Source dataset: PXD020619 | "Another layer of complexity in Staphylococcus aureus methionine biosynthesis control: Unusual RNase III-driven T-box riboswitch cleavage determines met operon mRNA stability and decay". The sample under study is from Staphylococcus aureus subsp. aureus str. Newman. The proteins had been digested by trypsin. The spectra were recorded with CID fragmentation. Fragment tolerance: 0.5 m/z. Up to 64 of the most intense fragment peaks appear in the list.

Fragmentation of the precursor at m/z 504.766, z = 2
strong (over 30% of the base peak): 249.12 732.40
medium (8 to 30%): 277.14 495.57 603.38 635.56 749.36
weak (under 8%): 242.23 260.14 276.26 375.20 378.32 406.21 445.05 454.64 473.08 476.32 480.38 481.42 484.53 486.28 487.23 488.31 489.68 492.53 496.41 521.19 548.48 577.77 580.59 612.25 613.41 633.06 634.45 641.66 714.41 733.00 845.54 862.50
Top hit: YLEDIDLK
ID confidence: confident, 99%
Lower-ranked matches: none
Calculated mass: 1007.5175 Da
Cleavages seen: 6 of 7
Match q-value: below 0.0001
Source protein: Uncharacterized protein (NWMN_0347, A0A0H3K6W6)
Species: Staphylococcus aureus
Fragment matches: 249.12 [a2]; 277.14 [b2]; 375.20 [y3]; 406.21 [b3]; 488.31 [y4]; 495.57 [precursor-H2O^2+]; 521.19 [b4]; 603.38 [y5]; 634.45 [b5]; 714.41 [y6-H2O]; 732.40 [y6]; 749.36 [b6]; 845.54 [y7]